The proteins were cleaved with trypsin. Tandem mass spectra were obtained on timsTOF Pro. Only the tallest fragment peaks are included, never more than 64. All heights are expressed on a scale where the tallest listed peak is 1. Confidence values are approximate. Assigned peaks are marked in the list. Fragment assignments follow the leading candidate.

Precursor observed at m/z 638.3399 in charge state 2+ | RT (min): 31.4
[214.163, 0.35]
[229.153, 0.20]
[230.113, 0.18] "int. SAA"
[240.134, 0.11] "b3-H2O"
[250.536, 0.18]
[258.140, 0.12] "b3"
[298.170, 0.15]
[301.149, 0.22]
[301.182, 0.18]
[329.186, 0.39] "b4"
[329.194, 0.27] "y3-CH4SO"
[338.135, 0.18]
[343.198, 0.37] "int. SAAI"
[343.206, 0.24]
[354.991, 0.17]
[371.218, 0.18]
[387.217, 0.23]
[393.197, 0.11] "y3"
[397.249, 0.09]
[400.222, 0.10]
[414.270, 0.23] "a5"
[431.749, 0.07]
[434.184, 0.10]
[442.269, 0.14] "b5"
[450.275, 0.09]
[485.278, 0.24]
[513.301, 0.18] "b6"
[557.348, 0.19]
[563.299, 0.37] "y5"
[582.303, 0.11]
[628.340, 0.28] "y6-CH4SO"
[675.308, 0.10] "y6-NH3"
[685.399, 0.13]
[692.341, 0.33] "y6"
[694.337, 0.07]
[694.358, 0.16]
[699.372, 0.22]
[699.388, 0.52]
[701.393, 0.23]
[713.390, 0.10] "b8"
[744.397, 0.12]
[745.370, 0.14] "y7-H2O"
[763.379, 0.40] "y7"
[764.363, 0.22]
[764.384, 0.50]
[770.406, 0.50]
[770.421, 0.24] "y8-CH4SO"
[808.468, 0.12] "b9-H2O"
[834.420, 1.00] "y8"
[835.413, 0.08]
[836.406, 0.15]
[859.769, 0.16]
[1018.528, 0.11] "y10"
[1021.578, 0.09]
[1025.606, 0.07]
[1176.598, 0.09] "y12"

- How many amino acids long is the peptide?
  13 residues long.

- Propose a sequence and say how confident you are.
  VSAAIAAEIGAM[Oxidation]R
Estimated confidence: almost certain, 99%

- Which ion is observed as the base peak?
  The peak at m/z 834.420 is assigned to y8, which represents the last 8 residues (AAEIGAMR), charge 1+.

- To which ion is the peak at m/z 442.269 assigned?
  Assignment for m/z 442.269: b5, i.e. the first 5 residues (VSAAI), charge 1+.

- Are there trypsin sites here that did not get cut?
  No missed sites.

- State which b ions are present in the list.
  b3, b4, b5, b6 and b8.